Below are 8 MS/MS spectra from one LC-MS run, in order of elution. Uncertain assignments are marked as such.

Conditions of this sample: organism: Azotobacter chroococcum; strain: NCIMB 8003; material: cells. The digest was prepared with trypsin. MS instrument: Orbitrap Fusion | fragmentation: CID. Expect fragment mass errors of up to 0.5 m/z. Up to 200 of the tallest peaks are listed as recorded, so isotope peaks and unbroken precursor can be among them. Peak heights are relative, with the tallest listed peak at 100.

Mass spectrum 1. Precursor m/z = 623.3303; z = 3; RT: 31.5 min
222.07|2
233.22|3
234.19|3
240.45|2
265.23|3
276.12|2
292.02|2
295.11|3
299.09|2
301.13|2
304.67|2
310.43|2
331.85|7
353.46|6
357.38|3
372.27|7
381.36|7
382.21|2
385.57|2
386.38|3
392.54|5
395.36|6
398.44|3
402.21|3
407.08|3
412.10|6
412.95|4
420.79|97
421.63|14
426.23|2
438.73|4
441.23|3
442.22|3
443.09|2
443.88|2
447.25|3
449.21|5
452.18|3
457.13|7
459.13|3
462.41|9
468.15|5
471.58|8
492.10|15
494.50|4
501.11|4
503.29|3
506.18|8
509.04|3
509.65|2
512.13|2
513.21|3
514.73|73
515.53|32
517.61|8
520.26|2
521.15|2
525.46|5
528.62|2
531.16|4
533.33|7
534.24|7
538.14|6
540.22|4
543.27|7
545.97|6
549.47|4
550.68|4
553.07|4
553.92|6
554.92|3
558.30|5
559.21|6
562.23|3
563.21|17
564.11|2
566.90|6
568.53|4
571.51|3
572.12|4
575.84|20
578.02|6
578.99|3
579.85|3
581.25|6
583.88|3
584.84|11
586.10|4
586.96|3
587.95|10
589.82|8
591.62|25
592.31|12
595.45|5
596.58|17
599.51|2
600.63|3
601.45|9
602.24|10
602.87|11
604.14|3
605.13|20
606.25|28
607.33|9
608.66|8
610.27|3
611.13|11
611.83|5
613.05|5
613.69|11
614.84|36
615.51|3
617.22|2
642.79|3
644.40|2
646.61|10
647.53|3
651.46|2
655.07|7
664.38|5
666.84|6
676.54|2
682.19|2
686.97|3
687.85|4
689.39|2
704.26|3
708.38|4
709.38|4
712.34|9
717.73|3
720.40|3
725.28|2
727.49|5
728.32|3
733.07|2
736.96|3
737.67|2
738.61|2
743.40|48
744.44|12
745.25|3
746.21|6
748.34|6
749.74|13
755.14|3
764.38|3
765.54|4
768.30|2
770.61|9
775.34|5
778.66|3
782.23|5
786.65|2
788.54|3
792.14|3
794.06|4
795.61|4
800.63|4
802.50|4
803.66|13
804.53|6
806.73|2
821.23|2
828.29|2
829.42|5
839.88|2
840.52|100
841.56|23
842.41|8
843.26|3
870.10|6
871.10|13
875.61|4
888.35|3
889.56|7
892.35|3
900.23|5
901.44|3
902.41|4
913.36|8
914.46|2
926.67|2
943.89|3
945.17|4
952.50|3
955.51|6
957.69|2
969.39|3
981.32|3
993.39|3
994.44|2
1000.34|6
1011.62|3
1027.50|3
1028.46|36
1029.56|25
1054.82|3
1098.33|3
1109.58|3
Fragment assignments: y4 at 462.41; y7 at 743.40; y8 at 840.52; y8++ at 420.79; y9 at 955.51; y12++ at 613.69; y14++ at 749.74; b9 at 1028.46; b9++ at 514.73; b10++ at 563.21; b11-H2O++ at 602.87; y7 isotope at 744.44; y8 isotope at 841.56; b9 isotope at 1029.56
Best hit: KLERDEAADPPALESAR [very strong, 99%]
Precursor error: +13.6 ppm

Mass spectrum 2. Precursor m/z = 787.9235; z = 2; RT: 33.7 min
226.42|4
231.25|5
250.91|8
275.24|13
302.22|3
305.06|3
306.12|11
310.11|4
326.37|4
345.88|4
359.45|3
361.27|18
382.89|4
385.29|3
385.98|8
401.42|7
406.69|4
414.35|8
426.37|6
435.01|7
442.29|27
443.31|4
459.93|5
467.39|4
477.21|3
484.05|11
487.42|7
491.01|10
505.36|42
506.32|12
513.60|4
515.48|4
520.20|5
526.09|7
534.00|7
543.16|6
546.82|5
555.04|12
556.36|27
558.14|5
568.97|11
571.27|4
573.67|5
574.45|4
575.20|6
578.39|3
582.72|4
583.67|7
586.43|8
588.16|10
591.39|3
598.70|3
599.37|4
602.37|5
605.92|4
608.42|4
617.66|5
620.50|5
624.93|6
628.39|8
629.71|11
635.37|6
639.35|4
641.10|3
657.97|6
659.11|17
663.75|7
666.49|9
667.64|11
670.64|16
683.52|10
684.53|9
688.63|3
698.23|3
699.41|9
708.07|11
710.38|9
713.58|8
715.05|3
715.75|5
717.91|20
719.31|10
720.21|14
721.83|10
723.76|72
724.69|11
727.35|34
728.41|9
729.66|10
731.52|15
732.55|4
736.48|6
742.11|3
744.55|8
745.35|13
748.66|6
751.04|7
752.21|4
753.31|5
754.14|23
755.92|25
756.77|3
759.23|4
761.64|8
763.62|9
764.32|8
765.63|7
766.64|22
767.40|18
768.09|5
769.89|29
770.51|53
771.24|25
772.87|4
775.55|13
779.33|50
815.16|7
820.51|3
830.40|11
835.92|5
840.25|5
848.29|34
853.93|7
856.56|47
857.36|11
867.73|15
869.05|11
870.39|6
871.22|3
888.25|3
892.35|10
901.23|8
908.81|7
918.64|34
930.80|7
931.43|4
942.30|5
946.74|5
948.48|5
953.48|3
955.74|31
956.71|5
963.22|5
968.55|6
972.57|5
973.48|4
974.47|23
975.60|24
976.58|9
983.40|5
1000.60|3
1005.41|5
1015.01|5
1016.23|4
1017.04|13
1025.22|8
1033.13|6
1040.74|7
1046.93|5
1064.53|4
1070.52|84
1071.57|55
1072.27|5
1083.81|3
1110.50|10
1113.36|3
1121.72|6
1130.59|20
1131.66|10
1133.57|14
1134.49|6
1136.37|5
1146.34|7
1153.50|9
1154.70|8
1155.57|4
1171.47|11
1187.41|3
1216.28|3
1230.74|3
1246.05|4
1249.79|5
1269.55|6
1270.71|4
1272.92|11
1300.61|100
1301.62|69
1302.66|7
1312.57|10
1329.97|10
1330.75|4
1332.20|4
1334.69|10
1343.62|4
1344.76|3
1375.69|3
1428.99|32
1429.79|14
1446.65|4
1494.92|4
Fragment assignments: y2 at 275.24; y4 at 505.36; y5 at 620.50; y6 at 719.31; y7 at 848.29; y9 at 1133.57; b4 at 442.29; b5 at 628.39; b6 at 727.35; b7 at 856.56; b8 at 955.74; b9 at 1070.52; b10 at 1171.47; b11 at 1300.61; b12 at 1428.99; y5-H2O at 602.37; b6-NH3 at 710.38; b10-H2O at 1153.50; a4 at 414.35; p-H2O++ at 779.33; b4 isotope at 443.31; y4 isotope at 506.32; b6 isotope at 728.41; b7 isotope at 857.36; b8 isotope at 956.71; b9 isotope at 1071.57; y9 isotope at 1134.49; b11 isotope at 1301.62; b12 isotope at 1429.79
Best hit: GRVEWVEVDTEKK [very strong, 99%]
Precursor error: +14.2 ppm

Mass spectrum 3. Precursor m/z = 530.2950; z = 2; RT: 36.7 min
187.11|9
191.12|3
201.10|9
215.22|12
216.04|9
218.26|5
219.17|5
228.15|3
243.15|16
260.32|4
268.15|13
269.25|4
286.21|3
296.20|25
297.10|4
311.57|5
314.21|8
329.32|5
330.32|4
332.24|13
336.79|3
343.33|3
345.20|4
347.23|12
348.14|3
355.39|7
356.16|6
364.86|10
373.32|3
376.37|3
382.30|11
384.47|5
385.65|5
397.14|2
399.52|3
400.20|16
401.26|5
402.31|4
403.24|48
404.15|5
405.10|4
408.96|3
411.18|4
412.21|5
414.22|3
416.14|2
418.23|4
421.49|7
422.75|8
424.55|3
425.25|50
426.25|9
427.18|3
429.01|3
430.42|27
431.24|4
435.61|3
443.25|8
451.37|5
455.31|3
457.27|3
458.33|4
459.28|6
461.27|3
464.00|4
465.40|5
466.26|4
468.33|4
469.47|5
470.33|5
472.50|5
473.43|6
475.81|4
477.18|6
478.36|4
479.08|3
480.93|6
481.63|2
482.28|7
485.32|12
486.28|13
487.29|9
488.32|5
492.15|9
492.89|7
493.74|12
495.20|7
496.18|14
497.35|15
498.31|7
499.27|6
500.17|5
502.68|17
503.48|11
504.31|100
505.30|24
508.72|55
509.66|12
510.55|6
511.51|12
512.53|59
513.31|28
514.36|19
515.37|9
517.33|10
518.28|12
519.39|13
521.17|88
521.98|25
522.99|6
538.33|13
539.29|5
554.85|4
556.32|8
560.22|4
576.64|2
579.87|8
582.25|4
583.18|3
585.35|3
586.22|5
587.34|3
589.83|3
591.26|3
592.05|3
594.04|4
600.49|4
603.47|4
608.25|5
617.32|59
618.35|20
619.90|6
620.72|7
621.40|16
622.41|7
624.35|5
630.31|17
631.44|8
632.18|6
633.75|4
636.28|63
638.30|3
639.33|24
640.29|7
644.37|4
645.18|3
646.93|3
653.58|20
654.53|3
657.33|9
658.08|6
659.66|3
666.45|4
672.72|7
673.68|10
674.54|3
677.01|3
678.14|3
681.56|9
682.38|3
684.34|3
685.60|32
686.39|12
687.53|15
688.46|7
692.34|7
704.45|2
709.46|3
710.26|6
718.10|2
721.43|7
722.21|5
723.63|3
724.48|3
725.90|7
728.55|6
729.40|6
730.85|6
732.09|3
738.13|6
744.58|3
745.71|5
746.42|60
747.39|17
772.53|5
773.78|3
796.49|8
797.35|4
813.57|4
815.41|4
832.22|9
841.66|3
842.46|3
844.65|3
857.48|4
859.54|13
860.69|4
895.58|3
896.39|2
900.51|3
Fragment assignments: y3 at 332.24; y4 at 403.24; y5 at 504.31; y6 at 617.32; y7 at 746.42; y8 at 859.54; y8++ at 430.42; b2 at 201.10; b3 at 314.21; b4 at 443.25; b5 at 556.32; b6 at 657.33; y5-H2O at 486.28; b3-H2O at 296.20; b4-H2O at 425.25; b5-H2O at 538.33; b6-H2O at 639.33; p-H2O++ at 521.17; y4 isotope at 404.15; b4-H2O isotope at 426.25; y5 isotope at 505.30; b5-H2O isotope at 539.29; y6 isotope at 618.35; b6-H2O isotope at 640.29; y7 isotope at 747.39; y8 isotope at 860.69
Best hit: EAIELTANAK [very strong, 99%]
Precursor error: +13.8 ppm

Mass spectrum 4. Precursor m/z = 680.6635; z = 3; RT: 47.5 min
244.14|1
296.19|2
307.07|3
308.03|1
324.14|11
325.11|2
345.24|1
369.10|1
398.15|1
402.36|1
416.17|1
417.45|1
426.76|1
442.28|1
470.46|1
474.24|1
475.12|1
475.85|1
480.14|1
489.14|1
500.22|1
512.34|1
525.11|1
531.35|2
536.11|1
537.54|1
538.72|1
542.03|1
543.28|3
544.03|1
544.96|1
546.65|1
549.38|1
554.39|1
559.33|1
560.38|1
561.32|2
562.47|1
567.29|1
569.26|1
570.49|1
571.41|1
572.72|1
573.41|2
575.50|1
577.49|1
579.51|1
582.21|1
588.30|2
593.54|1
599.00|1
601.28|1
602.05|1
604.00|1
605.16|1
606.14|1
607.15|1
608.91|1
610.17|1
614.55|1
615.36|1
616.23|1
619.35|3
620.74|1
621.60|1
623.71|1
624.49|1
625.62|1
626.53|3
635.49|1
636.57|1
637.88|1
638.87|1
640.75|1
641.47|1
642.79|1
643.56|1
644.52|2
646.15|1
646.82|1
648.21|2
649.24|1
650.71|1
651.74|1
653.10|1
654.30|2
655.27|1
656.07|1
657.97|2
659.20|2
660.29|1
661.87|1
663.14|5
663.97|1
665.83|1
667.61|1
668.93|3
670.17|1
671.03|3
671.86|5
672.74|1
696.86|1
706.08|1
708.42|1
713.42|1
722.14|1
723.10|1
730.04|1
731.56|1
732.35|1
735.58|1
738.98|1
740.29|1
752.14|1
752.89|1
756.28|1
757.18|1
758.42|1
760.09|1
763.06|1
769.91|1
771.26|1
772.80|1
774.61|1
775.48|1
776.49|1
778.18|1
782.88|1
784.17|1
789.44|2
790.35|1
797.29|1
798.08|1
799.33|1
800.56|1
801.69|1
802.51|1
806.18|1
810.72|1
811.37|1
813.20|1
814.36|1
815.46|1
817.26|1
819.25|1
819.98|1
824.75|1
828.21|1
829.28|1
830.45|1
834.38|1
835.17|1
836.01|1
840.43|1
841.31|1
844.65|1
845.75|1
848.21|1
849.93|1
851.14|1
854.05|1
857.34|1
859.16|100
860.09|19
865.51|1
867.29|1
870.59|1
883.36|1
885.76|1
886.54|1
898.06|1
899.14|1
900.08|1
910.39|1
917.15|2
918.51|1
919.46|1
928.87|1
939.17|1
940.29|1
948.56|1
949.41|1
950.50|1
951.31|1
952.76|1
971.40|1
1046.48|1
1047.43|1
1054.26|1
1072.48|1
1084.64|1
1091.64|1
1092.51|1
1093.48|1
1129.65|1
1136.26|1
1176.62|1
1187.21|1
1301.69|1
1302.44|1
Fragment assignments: y16++ at 859.16; y17+++ at 626.53; b2 at 324.14; b2-NH3 at 307.07
Best hit: YC(cam)PAGVYEVVKQDDGSPR [weak, 60%]

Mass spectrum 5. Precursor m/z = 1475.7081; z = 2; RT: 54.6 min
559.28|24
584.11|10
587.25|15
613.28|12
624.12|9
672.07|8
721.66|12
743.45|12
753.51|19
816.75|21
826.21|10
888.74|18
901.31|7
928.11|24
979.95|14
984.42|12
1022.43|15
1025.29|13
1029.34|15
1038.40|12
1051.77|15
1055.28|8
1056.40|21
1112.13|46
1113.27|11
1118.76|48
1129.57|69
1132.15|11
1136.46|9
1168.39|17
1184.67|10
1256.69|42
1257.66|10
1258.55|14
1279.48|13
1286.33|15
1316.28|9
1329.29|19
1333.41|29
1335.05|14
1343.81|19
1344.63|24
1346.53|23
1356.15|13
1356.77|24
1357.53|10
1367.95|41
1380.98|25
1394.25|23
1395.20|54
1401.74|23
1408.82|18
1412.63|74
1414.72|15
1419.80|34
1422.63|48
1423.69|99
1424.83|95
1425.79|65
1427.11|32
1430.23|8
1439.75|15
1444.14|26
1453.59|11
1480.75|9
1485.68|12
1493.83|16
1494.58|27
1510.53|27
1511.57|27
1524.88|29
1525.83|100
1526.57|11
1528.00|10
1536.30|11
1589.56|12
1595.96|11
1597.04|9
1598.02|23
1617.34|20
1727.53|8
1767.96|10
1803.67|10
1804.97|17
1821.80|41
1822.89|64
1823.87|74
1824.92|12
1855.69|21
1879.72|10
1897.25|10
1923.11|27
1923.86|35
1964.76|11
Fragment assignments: y11 at 1055.28; y12 at 1184.67; y15 at 1423.69; y16 at 1524.88; y17 at 1595.96; y19 at 1821.80; y20 at 1923.11; b10 at 1129.57; y19-NH3 at 1804.97; b13-H2O at 1408.82; y15 isotope at 1424.83; y17 isotope at 1597.04
Best hit: ADEQNLDNQTPEATPAAEGAPAGEDLVAR [strong, 90%]
Precursor error: +14.5 ppm

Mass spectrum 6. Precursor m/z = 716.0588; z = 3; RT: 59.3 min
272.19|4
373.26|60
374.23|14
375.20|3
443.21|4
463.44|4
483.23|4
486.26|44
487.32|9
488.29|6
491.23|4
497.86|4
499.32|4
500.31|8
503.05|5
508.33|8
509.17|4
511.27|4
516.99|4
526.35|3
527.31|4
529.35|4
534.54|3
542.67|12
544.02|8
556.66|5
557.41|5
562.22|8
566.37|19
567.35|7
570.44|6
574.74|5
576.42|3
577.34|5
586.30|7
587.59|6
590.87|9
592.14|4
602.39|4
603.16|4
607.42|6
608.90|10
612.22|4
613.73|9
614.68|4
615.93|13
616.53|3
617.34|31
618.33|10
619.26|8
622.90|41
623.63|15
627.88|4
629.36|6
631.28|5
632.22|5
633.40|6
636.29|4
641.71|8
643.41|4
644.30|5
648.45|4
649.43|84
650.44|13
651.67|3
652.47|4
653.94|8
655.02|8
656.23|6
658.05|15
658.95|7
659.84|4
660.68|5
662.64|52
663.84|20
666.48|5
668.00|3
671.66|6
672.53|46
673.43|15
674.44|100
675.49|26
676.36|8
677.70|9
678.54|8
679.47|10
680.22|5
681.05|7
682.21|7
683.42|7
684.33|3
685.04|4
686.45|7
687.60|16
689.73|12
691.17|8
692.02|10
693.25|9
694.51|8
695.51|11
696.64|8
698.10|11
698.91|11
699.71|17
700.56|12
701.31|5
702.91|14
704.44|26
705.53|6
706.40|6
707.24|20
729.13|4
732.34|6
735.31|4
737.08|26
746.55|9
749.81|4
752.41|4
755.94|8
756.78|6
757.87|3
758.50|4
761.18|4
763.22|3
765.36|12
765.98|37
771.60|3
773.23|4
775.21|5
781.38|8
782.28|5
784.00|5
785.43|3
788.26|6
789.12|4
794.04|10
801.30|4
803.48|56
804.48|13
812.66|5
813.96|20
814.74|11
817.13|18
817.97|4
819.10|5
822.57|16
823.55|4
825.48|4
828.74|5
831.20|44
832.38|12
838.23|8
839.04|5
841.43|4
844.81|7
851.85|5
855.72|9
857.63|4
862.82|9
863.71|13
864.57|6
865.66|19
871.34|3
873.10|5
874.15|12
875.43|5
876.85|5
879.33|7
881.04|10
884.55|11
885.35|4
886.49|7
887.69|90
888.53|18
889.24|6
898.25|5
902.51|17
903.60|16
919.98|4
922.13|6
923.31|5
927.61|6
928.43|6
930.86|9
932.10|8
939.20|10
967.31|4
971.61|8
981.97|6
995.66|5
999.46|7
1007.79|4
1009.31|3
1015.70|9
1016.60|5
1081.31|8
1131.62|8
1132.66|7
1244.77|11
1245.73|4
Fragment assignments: y3 at 373.26; y4 at 486.26; y5 at 617.34; y6 at 674.44; y7 at 803.48; y8 at 902.51; y9 at 1015.70; b4 at 491.23; b5 at 562.22; b6 at 633.40; b11 at 1131.62; b11++ at 566.37; b12 at 1244.77; b12++ at 622.90; b13++ at 672.53; b14++ at 737.08; b15++ at 765.36; b16++ at 831.20; b17++ at 887.69; y8-H2O at 884.55; y3 isotope at 374.23; y4 isotope at 487.32; y5 isotope at 618.33; y6 isotope at 675.49; y7 isotope at 804.48; y8-H2O isotope at 885.35; y9 isotope at 1016.60; b11 isotope at 1132.66; b12 isotope at 1245.73
Best hit: YQQAAAGKDVVIVEGMLPTR [very strong, 99%]
Precursor error: +13.7 ppm

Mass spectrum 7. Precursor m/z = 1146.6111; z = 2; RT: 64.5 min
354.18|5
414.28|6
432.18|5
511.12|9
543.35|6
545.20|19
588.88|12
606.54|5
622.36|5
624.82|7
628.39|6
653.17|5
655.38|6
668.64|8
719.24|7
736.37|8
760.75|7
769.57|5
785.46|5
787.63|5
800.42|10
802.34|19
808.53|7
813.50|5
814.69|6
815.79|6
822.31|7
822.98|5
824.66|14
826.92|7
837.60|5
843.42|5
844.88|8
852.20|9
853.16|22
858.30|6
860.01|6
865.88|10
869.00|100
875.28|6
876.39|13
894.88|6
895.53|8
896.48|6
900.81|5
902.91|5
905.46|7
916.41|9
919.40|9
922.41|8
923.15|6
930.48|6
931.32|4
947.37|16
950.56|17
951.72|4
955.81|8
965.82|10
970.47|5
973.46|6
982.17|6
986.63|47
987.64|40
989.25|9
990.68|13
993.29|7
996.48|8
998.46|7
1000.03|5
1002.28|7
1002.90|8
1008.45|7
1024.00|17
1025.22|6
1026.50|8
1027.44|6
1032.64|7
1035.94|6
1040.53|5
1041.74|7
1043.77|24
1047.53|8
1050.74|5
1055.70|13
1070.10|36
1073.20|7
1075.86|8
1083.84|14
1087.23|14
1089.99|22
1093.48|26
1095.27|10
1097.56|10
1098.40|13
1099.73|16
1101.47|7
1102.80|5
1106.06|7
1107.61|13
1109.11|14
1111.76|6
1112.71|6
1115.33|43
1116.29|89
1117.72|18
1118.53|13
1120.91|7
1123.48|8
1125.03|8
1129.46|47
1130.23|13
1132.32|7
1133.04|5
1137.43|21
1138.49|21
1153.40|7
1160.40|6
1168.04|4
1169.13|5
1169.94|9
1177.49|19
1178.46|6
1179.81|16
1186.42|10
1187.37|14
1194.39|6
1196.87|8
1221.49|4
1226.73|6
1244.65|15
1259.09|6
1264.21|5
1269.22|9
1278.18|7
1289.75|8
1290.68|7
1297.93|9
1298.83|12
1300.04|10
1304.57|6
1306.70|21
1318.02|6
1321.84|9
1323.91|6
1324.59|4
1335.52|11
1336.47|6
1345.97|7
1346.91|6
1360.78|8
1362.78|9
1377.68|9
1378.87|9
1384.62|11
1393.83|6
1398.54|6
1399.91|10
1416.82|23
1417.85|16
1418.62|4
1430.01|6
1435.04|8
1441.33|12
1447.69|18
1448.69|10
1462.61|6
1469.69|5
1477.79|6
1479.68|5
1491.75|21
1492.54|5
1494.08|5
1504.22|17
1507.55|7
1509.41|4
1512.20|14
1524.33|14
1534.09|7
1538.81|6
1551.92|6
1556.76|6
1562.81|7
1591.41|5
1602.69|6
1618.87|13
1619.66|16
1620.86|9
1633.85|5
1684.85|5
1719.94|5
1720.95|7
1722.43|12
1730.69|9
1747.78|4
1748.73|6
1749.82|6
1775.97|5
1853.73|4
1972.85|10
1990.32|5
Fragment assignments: y3 at 432.18; y4 at 545.20; y6 at 802.34; y8 at 986.63; y9 at 1115.33; y10 at 1244.65; y12 at 1416.82; b7 at 876.39; b8 at 947.37; b10 at 1177.49; b11 at 1306.70; b12 at 1377.68; b14 at 1618.87; b15 at 1747.78; y9-H2O at 1097.56; y9-NH3 at 1098.40; y12-H2O at 1398.54; b7-H2O at 858.30; b8-NH3 at 930.48; b10-NH3 at 1160.40; b15-NH3 at 1730.69; a8 at 919.40; p-H2O++ at 1137.43; b8-NH3 isotope at 931.32; b10 isotope at 1178.46; b12 isotope at 1378.87; y12 isotope at 1417.85
Best hit: SLINEYRATEEAIKELQER [very strong, 99%]
Precursor error: +13.9 ppm

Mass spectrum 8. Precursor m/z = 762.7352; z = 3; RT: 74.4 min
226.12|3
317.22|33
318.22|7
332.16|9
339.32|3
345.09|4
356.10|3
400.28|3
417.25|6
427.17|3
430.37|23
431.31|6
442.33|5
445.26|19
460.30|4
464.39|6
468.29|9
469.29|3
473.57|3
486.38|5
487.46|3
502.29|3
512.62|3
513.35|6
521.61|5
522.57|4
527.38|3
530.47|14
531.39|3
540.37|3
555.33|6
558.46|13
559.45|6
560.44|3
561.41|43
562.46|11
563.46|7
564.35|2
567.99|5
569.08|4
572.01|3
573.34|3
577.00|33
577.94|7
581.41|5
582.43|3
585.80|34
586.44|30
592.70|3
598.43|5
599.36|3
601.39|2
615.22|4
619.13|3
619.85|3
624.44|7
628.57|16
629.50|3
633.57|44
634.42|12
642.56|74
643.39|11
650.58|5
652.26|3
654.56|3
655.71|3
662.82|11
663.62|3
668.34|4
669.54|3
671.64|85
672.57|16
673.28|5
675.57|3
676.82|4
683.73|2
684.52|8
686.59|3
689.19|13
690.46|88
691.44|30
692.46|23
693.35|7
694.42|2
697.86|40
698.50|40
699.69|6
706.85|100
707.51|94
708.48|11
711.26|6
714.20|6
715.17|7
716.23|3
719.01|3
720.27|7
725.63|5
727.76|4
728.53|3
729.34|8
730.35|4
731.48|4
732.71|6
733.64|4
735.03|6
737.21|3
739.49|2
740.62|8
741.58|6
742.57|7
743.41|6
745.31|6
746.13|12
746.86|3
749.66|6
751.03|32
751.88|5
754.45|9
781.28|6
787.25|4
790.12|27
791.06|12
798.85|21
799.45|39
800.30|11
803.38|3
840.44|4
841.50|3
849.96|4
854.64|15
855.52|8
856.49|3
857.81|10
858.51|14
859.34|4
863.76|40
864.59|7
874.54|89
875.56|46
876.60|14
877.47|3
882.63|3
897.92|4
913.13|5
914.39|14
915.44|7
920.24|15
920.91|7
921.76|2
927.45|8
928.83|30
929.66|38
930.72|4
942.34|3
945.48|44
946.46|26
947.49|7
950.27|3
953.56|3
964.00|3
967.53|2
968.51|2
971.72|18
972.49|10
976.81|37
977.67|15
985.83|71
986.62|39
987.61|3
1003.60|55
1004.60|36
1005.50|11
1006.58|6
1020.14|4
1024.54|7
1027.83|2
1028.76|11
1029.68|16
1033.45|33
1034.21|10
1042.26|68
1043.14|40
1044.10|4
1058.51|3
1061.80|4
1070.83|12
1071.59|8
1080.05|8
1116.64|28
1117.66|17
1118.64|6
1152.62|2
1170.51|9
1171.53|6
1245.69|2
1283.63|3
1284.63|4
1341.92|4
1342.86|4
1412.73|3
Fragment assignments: y3 at 317.22; y4 at 430.37; y5 at 561.41; y6 at 690.46; y8 at 874.54; y9 at 1003.60; y10 at 1116.64; y12++ at 671.64; y15++ at 857.81; y16++ at 914.39; y17++ at 971.72; b4 at 345.09; b5 at 460.30; b6 at 573.34; b7 at 729.34; b8 at 858.51; b9 at 945.48; b11 at 1170.51; b11++ at 585.80; b12 at 1283.63; b12++ at 642.56; b13 at 1412.73; b13++ at 706.85; b15++ at 798.85; b16++ at 863.76; b17++ at 928.83; b18++ at 985.83; b19++ at 1042.26; b6-H2O at 555.33; b8-H2O at 840.44; b11-H2O++ at 577.00; b13-H2O++ at 697.86; b14-H2O++ at 754.45; b15-H2O++ at 790.12; b16-H2O++ at 854.64; b20++ or y19-H2O++ at 1070.83; y4 isotope at 431.31; y5 isotope at 562.46; y6 isotope at 691.44; b7 isotope at 730.35; b8 isotope at 859.34; y8 isotope at 875.56; b9 isotope at 946.46; y9 isotope at 1004.60; y10 isotope at 1117.66; b11 isotope at 1171.53
Best hit: AGTDDLRESPQLELAEMLIGK [very strong, 99%]
Precursor error: +11.6 ppm